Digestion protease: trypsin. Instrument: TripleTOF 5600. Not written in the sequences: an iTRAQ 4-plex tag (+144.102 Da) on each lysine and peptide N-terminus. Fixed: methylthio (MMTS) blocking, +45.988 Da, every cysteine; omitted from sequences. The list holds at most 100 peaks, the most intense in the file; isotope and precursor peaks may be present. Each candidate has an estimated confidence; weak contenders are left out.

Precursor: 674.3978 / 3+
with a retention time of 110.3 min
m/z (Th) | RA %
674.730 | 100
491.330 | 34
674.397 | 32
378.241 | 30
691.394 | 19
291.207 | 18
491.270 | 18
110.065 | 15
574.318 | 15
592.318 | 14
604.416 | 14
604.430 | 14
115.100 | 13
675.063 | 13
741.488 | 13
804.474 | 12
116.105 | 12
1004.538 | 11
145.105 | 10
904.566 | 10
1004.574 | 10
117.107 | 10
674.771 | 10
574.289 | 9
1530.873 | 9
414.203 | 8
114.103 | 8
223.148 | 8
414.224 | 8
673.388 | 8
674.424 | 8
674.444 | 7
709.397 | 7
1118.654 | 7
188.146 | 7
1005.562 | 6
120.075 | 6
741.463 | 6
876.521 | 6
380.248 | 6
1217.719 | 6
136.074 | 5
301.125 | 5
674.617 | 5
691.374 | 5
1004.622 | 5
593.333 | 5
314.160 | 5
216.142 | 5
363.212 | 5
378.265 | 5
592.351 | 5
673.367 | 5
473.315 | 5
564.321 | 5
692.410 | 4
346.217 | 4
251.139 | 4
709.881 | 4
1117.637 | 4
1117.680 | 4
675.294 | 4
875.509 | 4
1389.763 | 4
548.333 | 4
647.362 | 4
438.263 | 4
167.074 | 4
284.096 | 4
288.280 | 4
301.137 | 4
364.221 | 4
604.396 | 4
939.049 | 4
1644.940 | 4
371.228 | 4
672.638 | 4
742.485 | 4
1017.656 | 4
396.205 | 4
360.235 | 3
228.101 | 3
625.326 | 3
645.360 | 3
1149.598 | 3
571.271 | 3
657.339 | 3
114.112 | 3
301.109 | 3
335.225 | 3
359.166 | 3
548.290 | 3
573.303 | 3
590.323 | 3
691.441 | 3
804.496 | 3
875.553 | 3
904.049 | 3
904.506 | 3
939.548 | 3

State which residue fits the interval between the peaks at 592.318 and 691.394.
With a residue mass of 99.068, valine (V) matches the gap of 99.076.

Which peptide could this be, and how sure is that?
AFQTVLAEIYHIISK (high)

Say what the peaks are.
491.330  y3+
674.397  prec+++
378.241  y2+
691.394  b5+
491.270  b3+
574.318  b4-H2O+
592.318  b4+
604.416  y4+
804.474  b6+
116.105  reporter ion
1004.538  b8+
117.107  reporter ion
1530.873  b12+
114.103  reporter ion
709.397  b11++
741.463  y5+
1217.719  y9+
136.074  Imm-Y
363.212  b2+
473.315  y3-H2O+
1117.637  b9+
875.509  b7+
360.235  y2-H2O+
114.112  reporter ion
335.225  a2+

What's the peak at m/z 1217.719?
The peak at m/z 1217.719 comes from y9+, that is, the last 9 residues (AEIYHIISK), charge 1+.